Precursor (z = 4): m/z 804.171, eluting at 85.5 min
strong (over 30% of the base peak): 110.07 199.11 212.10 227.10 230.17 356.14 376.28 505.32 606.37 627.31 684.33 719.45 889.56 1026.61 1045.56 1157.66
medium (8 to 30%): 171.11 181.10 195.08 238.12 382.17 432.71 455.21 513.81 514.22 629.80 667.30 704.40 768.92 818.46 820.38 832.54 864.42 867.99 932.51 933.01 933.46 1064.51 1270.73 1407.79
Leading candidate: NPSTNLGPTLEPEEVVEHLMHGILTEK(+229.16)
Confidence: high
PTMs: a TMT 6/10/11-plex tag on K27; Chemical formula: C138[13C]4H230N35[15N]O46S; Matched intensity: 91%; Precursor neutral mass: 3212.655 Da; Residues whose order the peaks leave open: N1-P2, S3-N5, P8-E11, P12-E13
Labelled peaks:
immonium H: 110.07
int(LG): 171.11
int(PT-18): 181.10
b2-17: 195.08
int(PT): 199.11
b2: 212.10
int(EP): 227.10
tag ion: 230.17
int(EPE): 356.14
y1: 376.28
b4-18: 382.17
int(PEEV): 455.21
y2: 505.32
y7(2+): 513.81
b5: 514.22
y3: 606.37
b6: 627.31
b7-17: 667.30
b7: 684.33
y10(2+): 704.40
y4: 719.45
y11(2+): 768.92
y12(2+): 818.46
y5: 832.54
b9-18: 864.42
y13(2+): 867.99
y6: 889.56
y14(2+): 932.51
y14(2+) isotope: 933.01
y7: 1026.61
y16(2+): 1045.56
y8: 1157.66
y9: 1270.73
y10: 1407.79

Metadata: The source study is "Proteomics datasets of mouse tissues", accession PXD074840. The sample is from Mus musculus. The protease used was trypsin. Acquisition: HCD on Orbitrap Exploris 240.